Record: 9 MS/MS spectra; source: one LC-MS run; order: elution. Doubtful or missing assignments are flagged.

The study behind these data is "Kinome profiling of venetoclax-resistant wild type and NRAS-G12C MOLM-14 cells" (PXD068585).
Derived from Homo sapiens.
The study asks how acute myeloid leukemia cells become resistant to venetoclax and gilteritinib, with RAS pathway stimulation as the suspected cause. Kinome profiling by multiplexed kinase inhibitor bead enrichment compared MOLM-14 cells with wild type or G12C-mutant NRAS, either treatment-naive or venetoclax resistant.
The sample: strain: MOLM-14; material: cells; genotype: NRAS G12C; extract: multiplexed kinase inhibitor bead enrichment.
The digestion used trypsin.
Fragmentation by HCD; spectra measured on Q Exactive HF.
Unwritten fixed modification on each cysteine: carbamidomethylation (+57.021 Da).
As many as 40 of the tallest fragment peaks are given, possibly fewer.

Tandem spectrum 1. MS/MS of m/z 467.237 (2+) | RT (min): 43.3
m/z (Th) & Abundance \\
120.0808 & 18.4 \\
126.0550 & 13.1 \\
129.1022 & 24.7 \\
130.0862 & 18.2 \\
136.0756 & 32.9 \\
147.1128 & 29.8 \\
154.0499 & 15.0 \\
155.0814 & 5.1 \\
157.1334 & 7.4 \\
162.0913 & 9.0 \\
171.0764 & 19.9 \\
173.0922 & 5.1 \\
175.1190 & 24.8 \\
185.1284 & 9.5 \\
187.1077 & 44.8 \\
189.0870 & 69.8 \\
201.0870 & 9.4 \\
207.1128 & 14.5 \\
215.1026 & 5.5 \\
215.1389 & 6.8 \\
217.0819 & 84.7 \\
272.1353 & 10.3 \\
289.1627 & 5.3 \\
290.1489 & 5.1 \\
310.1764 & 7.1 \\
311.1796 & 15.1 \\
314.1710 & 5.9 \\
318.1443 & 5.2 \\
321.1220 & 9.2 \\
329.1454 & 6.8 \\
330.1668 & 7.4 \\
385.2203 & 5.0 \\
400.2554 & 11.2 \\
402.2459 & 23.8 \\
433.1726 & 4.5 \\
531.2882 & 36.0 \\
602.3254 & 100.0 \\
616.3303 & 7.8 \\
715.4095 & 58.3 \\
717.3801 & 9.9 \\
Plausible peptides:
1) [Delta:H(2)C(2)]-YQDTPGVK (0.70)
Identified fragments: 147.1128 is y1, 400.2554 is y4, 616.3303 is y6, 318.1443 is b2, 433.1726 is b3, 129.1022 is y1-H2O, 130.0862 is y1-NH3, 162.0913 is a1, 290.1489 is a2, 136.0756 is immonium Y

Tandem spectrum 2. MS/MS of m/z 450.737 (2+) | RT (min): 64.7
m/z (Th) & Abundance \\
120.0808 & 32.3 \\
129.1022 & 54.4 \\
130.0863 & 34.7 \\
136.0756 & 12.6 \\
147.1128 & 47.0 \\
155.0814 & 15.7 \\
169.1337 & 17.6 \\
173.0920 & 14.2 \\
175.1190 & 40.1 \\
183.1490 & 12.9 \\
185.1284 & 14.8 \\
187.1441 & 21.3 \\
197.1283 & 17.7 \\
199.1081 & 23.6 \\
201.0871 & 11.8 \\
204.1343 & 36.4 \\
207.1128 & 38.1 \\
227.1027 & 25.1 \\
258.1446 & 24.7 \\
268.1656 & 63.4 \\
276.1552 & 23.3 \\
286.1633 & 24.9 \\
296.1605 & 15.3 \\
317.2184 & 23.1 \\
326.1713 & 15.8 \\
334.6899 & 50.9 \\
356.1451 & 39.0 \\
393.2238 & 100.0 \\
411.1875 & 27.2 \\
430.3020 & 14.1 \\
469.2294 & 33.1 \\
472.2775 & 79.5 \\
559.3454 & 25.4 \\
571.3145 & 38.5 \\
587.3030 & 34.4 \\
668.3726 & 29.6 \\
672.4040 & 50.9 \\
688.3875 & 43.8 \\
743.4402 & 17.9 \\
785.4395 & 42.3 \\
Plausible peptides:
1) [Acetyl]-GTLDPVEK (0.80)
Identified fragments: 147.1128 is y1, 276.1552 is y2, 472.2775 is y4, 587.3030 is y5, 201.0871 is b2, 129.1022 is y1-H2O, 130.0863 is y1-NH3, 258.1446 is y2-H2O, 296.1605 is b3-H2O, 411.1875 is b4-H2O, 173.0920 is a2, 326.1713 is LDP internal

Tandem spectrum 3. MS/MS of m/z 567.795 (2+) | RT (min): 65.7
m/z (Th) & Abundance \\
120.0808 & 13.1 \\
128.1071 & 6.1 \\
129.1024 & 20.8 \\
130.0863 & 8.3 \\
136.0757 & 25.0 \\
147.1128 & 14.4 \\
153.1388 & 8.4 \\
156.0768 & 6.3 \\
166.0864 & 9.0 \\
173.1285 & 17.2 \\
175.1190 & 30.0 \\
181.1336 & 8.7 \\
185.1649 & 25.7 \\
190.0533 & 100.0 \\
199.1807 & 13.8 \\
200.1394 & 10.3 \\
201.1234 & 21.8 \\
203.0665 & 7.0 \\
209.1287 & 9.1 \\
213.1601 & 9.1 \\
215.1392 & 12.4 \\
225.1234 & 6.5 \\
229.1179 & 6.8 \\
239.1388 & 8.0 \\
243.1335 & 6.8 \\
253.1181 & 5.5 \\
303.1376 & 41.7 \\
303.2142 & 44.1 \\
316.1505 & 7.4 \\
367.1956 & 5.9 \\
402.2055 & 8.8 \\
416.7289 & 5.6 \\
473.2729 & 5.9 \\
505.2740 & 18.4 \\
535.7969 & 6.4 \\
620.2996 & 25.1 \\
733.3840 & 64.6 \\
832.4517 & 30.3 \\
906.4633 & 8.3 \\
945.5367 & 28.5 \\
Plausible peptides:
1) [Acetyl]-M[Oxidation]LVLDSDKR (0.90)
Chemical formula: C47H83N13O17S
Calculated mass: 1133.5751 Da
Share of listed intensity explained: 70%
Identified fragments: 175.1190 is y1, 303.2142 is y2, 505.2740 is y4, 620.2996 is y5, 733.3840 is y6, 367.1956 is y6(2+), 832.4517 is y7, 416.7289 is y7(2+), 945.5367 is y8, 473.2729 is y8(2+), 190.0533 is b1, 303.1376 is b2, 402.2055 is b3, 239.1388 is b2-CH4SO, 535.7969 is precursor-CH4SO(2+), 185.1649 is LV-CO internal, 201.1234 is LD-CO internal, 203.0665 is DS internal, 213.1601 is LV internal, 229.1179 is LD internal, 316.1505 is LDS internal

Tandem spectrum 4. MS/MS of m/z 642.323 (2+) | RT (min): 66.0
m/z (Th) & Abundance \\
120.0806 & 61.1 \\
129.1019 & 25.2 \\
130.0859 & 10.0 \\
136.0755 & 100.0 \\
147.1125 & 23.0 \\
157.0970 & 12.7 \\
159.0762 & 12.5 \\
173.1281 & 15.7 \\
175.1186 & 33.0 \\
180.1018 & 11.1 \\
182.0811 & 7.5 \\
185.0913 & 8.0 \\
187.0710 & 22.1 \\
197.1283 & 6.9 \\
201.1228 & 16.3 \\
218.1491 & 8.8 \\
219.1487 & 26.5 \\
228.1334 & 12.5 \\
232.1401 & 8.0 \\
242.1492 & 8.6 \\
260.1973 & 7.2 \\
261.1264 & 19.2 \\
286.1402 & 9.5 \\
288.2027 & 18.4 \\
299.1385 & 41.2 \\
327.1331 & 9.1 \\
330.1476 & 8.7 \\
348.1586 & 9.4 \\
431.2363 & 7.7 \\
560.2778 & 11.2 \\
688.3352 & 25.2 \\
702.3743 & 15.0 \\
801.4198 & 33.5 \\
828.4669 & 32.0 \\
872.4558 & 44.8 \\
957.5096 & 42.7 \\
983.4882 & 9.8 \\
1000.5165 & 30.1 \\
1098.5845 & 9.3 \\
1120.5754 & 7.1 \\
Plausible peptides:
1) YYEGQNLQLR (0.99)
Chemical formula: C57H86N16O18
Calculated mass: 1282.6306 Da
Share of listed intensity explained: 35%
Identified fragments: 175.1186 is y1, 288.2027 is y2, 828.4669 is y7, 957.5096 is y8, 1120.5754 is y9, 327.1331 is b2, 299.1385 is a2, 136.0755 is immonium Y

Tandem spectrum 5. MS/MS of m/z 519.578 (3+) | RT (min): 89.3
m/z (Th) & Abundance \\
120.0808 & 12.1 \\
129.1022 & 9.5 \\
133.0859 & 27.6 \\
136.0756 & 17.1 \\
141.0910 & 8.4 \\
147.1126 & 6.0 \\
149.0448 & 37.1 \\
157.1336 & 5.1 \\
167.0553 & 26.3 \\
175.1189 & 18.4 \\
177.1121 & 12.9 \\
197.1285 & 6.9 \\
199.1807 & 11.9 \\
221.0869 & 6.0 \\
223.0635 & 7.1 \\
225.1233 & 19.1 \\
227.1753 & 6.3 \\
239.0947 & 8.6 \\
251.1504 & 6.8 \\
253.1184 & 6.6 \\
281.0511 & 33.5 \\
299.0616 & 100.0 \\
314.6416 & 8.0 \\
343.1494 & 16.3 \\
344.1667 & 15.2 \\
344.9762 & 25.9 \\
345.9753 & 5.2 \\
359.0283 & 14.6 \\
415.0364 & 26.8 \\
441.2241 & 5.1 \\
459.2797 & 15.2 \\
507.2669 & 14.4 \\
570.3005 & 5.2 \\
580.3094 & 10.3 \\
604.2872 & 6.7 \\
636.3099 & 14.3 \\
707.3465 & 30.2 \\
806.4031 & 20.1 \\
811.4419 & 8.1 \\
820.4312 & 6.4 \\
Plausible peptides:
1) HLW[Trp->Kynurenin]YM[Oxidation]PEEYIR (0.40)
Identified fragments: 175.1189 is y1, 580.3094 is y4, 806.4031 is y6, 251.1504 is b2, 441.2241 is b3, 604.2872 is b4, 136.0756 is immonium Y

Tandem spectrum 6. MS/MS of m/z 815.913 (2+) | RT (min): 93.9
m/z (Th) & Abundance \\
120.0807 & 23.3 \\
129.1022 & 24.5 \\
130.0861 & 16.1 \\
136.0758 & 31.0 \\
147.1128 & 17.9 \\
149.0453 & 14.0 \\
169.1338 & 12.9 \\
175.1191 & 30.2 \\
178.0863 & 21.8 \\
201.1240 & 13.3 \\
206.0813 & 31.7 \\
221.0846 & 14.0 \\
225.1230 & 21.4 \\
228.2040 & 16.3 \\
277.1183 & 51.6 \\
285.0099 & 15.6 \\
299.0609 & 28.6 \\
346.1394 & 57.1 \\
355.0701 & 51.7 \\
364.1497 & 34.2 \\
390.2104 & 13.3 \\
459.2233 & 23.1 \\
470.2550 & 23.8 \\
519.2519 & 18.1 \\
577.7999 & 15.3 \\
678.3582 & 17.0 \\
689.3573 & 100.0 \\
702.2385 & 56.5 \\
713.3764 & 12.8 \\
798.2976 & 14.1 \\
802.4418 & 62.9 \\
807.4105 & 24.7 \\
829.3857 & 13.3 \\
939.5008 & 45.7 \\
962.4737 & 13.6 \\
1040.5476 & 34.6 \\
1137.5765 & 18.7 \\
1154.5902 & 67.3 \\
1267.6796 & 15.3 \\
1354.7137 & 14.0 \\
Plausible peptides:
1) [Acetyl]-YASINTHLGIEQSR (0.90)
Chemical formula: C70H111N21O24
Calculated mass: 1629.8111 Da
Share of listed intensity explained: 65%
Identified fragments: 175.1191 is y1, 390.2104 is y3, 519.2519 is y4, 689.3573 is y6, 802.4418 is y7, 939.5008 is y8, 470.2550 is y8(2+), 1040.5476 is y9, 1154.5902 is y10, 577.7999 is y10(2+), 1267.6796 is y11, 1354.7137 is y12, 713.3764 is y13(2+), 206.0813 is b1, 277.1183 is b2, 364.1497 is b3, 829.3857 is b7, 346.1394 is b3-H2O, 459.2233 is b4-H2O, 178.0863 is a1, 201.1240 is SI internal, 136.0758 is immonium Y

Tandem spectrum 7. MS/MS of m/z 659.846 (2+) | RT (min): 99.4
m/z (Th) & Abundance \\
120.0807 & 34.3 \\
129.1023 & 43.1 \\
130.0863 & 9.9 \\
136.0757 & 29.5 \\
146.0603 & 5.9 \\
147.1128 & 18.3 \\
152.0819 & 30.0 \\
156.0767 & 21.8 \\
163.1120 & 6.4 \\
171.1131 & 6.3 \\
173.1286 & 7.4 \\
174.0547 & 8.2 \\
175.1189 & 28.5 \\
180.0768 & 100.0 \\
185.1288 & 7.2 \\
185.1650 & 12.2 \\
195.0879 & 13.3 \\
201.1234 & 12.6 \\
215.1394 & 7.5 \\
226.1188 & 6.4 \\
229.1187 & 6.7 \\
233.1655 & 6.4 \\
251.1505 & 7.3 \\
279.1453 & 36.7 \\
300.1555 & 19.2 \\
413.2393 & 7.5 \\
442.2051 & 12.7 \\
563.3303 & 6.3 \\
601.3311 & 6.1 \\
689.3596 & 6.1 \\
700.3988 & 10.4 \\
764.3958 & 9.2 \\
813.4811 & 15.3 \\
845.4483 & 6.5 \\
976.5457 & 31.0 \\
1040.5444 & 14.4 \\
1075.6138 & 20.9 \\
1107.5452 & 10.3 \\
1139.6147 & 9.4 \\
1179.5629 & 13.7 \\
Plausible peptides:
1) [Acetyl]-HVYLVTELM[Oxidation]R (0.85)
Chemical formula: C59H95N15O17S
Calculated mass: 1317.6751 Da
Share of listed intensity explained: 57%
Identified fragments: 175.1189 is y1, 764.3958 is y6, 1040.5444 is y8, 1139.6147 is y9, 180.0768 is b1, 279.1453 is b2, 442.2051 is b3, 601.3311 is y5-CH4SO, 700.3988 is y6-CH4SO, 813.4811 is y7-CH4SO, 976.5457 is y8-CH4SO, 1075.6138 is y9-CH4SO, 152.0819 is a1, 251.1505 is a2, 173.1286 is VT-CO internal, 201.1234 is VT internal, 136.0757 is immonium Y

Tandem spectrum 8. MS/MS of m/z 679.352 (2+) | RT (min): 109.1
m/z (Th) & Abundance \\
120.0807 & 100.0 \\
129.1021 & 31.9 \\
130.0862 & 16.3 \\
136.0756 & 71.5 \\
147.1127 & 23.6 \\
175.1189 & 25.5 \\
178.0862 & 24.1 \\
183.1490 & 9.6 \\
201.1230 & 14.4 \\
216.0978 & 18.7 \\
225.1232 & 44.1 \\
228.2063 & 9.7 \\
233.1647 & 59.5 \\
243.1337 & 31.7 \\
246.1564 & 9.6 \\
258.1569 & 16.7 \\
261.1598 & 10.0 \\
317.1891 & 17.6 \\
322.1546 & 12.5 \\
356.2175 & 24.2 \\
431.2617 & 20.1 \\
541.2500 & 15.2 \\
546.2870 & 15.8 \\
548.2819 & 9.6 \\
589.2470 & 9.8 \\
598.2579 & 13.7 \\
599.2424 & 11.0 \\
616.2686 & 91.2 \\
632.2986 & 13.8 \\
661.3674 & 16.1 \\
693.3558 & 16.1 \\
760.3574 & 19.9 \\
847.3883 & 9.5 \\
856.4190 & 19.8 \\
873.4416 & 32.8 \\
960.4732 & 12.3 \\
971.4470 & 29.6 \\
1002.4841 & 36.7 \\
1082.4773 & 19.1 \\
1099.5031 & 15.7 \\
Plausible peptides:
1) [Acetyl]-SLLEIQQEEAR (0.85)
Chemical formula: C57H96N16O22
Calculated mass: 1356.6885 Da
Share of listed intensity explained: 26%
Identified fragments: 175.1189 is y1, 246.1564 is y2, 632.2986 is y5, 760.3574 is y6, 873.4416 is y7, 1002.4841 is y8, 243.1337 is b2, 356.2175 is b3, 856.4190 is y7-NH3, 225.1232 is b2-H2O

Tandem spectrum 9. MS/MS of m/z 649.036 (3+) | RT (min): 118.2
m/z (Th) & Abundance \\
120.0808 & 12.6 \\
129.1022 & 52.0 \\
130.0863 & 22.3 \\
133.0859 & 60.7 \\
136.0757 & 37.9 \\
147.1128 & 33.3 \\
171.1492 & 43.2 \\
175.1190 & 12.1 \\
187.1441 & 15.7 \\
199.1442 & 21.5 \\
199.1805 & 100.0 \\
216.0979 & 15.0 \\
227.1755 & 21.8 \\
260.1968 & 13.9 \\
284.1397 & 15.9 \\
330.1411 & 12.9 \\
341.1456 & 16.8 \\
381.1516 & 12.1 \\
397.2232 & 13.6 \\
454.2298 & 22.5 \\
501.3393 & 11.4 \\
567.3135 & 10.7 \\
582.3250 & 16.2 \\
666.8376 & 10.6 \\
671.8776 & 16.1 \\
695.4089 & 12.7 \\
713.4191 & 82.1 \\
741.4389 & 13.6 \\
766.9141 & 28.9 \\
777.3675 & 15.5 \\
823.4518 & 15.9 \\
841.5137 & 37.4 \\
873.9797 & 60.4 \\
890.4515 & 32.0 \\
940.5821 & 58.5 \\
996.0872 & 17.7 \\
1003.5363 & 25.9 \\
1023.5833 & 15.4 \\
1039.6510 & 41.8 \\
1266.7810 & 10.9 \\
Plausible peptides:
1) VVTLW[Trp->Kynurenin]YRPPELLLGER (0.40)
Identified fragments: 175.1190 is y1, 1023.5833 is y9, 671.8776 is y11(2+), 766.9141 is y12(2+), 823.4518 is y13(2+), 873.9797 is y14(2+), 199.1442 is b2, 171.1492 is a2, 136.0757 is immonium Y